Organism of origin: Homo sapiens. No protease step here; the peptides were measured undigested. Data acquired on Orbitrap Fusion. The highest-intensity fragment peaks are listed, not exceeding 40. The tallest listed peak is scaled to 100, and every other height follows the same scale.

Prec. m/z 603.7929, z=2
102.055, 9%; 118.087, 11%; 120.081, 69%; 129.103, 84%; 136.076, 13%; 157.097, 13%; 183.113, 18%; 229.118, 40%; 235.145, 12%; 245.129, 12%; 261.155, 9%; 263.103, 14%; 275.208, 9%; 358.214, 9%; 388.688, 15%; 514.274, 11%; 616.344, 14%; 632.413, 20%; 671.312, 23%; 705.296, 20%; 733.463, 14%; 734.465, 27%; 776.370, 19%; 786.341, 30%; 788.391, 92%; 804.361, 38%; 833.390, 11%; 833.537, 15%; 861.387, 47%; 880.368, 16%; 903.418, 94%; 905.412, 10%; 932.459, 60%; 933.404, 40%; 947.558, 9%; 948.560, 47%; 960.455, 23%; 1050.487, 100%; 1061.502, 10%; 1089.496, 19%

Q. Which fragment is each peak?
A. 1050.49 y9 | 903.42 y8 | 788.39 y7 | 129.10 a2 | 120.08 imm(F) | 932.46 a9 | 861.39 b8 | 229.12 y2-H2O | 960.46 b9 | 1089.50 b10 | 263.10 int(FD) | 616.34 y5 | 157.10 b2 | 118.09 y1 | 833.39 a8 | 1061.50 a10 | 102.06 imm(E)

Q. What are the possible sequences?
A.
  GVFDGDRNVEV (prob. 0.99)

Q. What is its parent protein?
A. PH domain leucine-rich repeat-containing protein phosphatase 1 (PHLPP1, O60346), residues 1207 to 1217.

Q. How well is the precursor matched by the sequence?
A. Calc. m/z 603.7911, error +3.0 ppm.